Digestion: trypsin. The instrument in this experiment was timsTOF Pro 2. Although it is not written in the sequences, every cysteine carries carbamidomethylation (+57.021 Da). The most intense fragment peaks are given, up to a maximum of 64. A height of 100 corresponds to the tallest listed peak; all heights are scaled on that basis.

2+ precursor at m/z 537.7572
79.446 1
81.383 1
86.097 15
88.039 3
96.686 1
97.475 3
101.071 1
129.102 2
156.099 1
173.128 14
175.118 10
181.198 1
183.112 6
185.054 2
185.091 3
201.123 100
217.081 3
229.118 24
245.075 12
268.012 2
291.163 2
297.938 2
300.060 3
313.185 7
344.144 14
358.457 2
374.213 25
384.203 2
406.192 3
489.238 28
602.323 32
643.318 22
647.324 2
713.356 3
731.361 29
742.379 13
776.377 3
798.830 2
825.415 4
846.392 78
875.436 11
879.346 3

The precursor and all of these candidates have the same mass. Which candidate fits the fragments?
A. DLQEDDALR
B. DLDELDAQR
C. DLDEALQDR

B
Totals of matched b and y ions: 3 for A, 8 for B and 6 for C.

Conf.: 99%
Marked peaks:
a2 201.123
y7 846.392
y5 602.323
y6 731.361
y4 489.238
y3 374.213
b2 229.118
imm. L/I 86.097
b3 344.144
int. DE 245.075
y1 175.118
int. DE-CO 217.081
a1 88.039
y6-H2O 713.356
imm. Q 101.071